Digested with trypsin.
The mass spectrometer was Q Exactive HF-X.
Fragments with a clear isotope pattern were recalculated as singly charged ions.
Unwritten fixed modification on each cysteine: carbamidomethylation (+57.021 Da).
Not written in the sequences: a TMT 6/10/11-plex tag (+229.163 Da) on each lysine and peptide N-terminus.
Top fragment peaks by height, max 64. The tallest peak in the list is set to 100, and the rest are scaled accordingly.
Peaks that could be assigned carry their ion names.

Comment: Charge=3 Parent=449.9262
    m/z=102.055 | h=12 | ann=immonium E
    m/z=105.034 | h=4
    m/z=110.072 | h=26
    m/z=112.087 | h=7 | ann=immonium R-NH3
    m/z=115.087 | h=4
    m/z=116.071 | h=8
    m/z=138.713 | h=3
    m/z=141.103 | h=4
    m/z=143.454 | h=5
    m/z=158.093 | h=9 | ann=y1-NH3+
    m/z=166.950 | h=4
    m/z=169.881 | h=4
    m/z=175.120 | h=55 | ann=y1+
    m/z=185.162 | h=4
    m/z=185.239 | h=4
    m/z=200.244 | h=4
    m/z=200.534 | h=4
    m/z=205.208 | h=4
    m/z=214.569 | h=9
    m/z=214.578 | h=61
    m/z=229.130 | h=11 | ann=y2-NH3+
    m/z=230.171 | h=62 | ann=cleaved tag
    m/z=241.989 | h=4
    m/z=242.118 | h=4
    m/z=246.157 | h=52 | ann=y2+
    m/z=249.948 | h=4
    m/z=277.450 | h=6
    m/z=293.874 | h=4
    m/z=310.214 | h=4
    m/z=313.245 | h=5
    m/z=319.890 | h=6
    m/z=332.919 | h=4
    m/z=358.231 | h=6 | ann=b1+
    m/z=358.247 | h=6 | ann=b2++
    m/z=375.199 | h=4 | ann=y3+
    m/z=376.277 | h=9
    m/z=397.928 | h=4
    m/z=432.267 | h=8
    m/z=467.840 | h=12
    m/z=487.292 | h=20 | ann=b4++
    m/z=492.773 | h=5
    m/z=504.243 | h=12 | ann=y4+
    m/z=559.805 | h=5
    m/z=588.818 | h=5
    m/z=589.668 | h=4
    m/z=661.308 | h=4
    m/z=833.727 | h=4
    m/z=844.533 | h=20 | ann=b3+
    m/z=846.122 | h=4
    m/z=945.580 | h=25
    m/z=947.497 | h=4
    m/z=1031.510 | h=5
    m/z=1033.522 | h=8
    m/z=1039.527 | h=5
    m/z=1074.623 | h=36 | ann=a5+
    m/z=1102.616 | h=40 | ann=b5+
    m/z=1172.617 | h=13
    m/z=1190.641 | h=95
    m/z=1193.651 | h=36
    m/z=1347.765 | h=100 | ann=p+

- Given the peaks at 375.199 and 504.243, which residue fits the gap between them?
  The interval measures 129.044 and matches glutamate (E), residue mass 129.043.

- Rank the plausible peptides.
  QKEEEAR
Assignment confidence: 0.95

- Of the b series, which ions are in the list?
  b1, b2, b3, b4 and b5.

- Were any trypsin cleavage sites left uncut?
  Number missed: 1, directly after K2.

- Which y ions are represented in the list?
  y1, y2, y3 and y4.

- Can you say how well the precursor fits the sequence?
  Calculated m/z 449.9259 implies an error of +0.6 ppm.